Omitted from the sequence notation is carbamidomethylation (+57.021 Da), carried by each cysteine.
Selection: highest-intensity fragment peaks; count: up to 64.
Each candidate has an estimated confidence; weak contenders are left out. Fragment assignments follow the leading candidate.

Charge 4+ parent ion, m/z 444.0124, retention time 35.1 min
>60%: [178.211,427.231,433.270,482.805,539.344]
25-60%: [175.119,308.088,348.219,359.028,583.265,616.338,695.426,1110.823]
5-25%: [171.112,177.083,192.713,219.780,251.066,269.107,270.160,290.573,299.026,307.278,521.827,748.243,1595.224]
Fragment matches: 175.119: y1, 695.426: y6, 348.219: y6^2, 433.270: y8^2, 482.805: y9^2, 539.344: y10^2, 269.107: b2, 583.265: b5, 171.112: internal-VA
Peptide call: MHSQVLIVAVPGRLPR
Est. probability: 0.90
Mods: none; Elemental formula: C79H137N25O19S; Bond coverage: 7 of 15; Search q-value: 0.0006; Neutral mass: 1772.020 Da; Residues the ladder does not order: M1-H2, S3-V5, A9-V10, P11-P15

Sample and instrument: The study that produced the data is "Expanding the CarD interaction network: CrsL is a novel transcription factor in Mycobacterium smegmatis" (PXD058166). The sample comes from Mycolicibacterium smegmatis. FLAG pull-downs were used to find interaction partners of the essential transcription factor CarD and of ApeB in Mycobacterium smegmatis. Eluates from CarD-FLAG, ApeB-FLAG and untagged wild-type strains were analysed at exponential and stationary growth phase, one run each. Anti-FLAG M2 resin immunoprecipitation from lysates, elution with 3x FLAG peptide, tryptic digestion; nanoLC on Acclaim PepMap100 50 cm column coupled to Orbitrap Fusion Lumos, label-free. Sample details: material: cells; genotype: CarD-FLAG; treatment: anhydrotetracycline induction; dose: 1 ng/mL anhydrotetracycline; time: stationary phase (24 h); medium: Middlebrook 7H9 with 0.2% glycerol and 0.05% Tween 80; extract: anti-FLAG immunoprecipitation eluate. The proteins had been digested by trypsin. The mass spectrometer used was Orbitrap Fusion Lumos, with HCD as the fragmentation method.